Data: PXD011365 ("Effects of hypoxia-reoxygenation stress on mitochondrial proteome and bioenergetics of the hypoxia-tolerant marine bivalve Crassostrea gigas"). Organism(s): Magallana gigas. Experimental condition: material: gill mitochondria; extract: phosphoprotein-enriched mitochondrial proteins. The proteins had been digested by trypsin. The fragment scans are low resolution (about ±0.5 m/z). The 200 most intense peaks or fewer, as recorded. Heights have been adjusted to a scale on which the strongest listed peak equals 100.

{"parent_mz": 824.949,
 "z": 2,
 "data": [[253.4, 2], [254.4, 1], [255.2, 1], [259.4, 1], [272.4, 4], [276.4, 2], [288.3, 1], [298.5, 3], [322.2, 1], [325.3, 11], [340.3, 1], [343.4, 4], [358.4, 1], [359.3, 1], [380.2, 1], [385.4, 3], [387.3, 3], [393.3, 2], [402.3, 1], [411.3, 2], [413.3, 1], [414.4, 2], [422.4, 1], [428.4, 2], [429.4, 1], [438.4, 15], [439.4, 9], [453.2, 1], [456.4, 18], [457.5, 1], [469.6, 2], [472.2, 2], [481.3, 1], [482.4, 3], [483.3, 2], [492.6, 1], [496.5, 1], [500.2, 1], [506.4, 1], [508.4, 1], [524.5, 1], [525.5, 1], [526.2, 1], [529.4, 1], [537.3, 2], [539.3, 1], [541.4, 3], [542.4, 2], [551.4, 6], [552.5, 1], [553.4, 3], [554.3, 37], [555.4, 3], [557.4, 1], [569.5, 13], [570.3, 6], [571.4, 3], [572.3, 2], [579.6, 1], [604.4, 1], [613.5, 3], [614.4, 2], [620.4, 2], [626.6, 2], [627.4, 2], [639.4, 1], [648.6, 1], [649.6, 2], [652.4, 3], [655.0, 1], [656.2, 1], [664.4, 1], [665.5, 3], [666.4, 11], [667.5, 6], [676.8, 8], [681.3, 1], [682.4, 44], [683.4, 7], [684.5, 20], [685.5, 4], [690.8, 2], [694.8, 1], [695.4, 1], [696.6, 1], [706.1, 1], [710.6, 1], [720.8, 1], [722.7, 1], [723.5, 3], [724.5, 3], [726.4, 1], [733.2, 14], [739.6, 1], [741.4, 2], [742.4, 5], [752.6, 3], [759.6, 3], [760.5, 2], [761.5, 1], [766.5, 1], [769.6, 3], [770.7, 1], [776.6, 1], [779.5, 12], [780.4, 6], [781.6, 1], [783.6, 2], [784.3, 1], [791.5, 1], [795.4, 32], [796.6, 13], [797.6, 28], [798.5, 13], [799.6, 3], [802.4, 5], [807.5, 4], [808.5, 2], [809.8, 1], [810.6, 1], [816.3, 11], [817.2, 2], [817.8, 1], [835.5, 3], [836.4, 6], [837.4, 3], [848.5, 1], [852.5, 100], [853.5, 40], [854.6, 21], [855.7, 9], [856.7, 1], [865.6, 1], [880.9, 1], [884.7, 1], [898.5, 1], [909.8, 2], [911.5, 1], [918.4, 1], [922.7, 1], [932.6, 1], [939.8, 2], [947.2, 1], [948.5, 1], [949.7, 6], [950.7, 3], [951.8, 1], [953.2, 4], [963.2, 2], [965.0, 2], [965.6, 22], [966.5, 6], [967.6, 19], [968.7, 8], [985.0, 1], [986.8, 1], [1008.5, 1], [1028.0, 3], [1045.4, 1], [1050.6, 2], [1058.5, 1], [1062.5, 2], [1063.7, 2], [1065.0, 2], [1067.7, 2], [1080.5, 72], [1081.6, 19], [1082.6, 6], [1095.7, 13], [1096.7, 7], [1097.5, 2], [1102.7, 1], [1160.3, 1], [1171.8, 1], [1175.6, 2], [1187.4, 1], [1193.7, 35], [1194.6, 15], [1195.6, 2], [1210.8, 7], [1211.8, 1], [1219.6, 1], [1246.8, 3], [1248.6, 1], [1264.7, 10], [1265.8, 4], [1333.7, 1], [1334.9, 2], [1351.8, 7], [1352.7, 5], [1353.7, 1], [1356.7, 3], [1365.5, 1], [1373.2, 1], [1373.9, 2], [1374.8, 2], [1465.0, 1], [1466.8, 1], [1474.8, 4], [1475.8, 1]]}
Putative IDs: {"IALSAIDLGLQDYTR": "near certain"}
Monoisotopic mass: 1647.8832 Da | Intensity explained: 73% | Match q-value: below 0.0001 | Order not fixed by the main ion series: I1-A2
Fragment matches: y2 276.4, b4 385.4, a5 428.4, b5-H2O 438.4, b5 456.4, b5+i 457.5, y4-NH3 537.3, a6 541.4, b6-H2O 551.4, b6-H2O+i 552.5, y4 554.3, y4+i 555.4, b6 569.5, b6+i 570.3, y5-NH3 665.5, b7-H2O 666.4, b7-H2O+i 667.5, y5 682.4, y5+i 683.4, b7 684.5, b7+i 685.5, y13(2+) 733.2, a8 769.6, b8-H2O 779.5, b8-H2O+i 780.4, y6 795.4, y6+i 796.6, b8 797.6, b8+i 798.5, parent-H2O(2+) 816.3, y7-NH3 835.5, y7 852.5, y7+i 853.5, b10-H2O 949.7, b10-H2O+i 950.7, y8 965.6, y8+i 966.5, b10 967.6, b10+i 968.7, a11 1067.7, y9 1080.5, y9+i 1081.6, b11 1095.7, b11+i 1096.7, y10-H2O 1175.6, y10 1193.7, y10+i 1194.6, b12 1210.8, b12+i 1211.8, y11-H2O 1246.8, y11 1264.7, y11+i 1265.8, y12 1351.8, y12+i 1352.7, b13 1373.9, b13+i 1374.8, b14 1474.8, b14+i 1475.8